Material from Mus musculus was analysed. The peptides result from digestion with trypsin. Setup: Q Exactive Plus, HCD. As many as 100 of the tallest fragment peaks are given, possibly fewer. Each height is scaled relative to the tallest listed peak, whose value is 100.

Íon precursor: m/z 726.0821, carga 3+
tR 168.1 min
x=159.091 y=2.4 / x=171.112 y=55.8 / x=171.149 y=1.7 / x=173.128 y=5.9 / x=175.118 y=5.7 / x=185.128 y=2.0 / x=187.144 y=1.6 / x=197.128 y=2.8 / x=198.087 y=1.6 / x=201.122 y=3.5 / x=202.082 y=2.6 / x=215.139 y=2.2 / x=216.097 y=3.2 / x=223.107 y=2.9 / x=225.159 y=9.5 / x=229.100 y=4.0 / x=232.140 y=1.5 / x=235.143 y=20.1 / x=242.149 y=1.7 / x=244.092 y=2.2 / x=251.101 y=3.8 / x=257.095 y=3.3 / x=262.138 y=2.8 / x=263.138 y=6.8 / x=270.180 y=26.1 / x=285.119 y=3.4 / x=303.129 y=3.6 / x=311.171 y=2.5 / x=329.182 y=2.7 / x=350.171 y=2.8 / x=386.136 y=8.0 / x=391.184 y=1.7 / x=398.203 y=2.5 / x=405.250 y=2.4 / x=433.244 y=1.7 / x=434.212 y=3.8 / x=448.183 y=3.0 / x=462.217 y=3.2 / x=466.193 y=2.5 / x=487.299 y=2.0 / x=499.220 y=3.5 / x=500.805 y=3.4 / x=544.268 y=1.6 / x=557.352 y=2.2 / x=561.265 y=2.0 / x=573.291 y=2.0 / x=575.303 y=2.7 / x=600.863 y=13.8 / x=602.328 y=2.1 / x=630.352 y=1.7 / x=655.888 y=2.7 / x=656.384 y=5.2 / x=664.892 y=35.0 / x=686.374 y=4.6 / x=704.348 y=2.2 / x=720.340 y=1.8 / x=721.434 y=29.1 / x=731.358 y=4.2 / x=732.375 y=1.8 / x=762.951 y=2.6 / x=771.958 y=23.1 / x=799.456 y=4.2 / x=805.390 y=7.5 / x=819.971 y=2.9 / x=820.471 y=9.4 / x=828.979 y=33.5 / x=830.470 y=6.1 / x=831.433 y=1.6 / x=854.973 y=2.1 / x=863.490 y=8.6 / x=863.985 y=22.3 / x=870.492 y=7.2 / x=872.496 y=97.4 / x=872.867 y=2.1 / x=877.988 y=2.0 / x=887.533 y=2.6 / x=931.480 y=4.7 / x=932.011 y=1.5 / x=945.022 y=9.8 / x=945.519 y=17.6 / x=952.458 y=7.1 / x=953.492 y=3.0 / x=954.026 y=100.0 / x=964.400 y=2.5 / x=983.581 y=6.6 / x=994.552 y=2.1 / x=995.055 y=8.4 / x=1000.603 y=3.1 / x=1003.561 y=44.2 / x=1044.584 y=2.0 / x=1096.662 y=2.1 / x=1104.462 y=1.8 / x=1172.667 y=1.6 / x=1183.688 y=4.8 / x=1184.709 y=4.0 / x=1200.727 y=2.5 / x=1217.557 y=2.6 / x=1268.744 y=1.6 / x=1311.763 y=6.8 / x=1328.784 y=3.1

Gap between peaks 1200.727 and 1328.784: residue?
For a gap of 128.057, the match is glutamine (Q), with residue mass 128.059.

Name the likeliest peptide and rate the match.
AVVYSNTIQSIIAIIRAMGR, 0.99

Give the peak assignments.
b2 at 171.112 | internal SI-CO at 173.128 | y1 at 175.118 | internal IA at 185.128 | internal TI-CO at 187.144 | internal TI-H2O at 197.128 | internal NT-H2O at 198.087 | internal SI at 201.122 | internal SN at 202.082 | internal TI at 215.139 | internal NT at 216.097 | internal YS-CO at 223.107 | y2 at 232.140 | internal VY-CO at 235.143 | internal IQ at 242.149 | internal YS at 251.101 | internal VY at 263.138 | b3 at 270.180 | internal SNT-H2O at 285.119 | internal SNT at 303.129 | internal NTI-H2O at 311.171 | internal NTI at 329.182 | internal VYS at 350.171 | a4 at 405.250 | b4 at 433.244 | y4 at 434.212 | internal YSNT at 466.193 | y9++ at 500.805 | y10++ at 557.352 | y5-NH3 at 573.291 | y11++ at 600.863 | y12-H2O++ at 655.888 | y12-NH3++ at 656.384 | y12++ at 664.892 | y6-NH3 at 686.374 | y13++ at 721.434 | y14-H2O++ at 762.951 | y14++ at 771.958 | y7-NH3 at 799.456 | y15-H2O++ at 819.971 | y15-NH3++ at 820.471 | y15++ at 828.979 | b16-NH3++ at 863.490 | y16-NH3++ at 863.985 | y8-NH3 at 870.492 | y16++ at 872.496 | y17-H2O++ at 945.022 | y17-NH3++ at 945.519 | y17++ at 954.026 | y9-NH3 at 983.581 | y18-H2O++ at 994.552 | y18-NH3++ at 995.055 | y9 at 1000.603 | y18++ at 1003.561 | y19-NH3++ at 1044.584 | y10-NH3 at 1096.662 | y11-NH3 at 1183.688 | y11 at 1200.727 | y12-NH3 at 1311.763 | y12 at 1328.784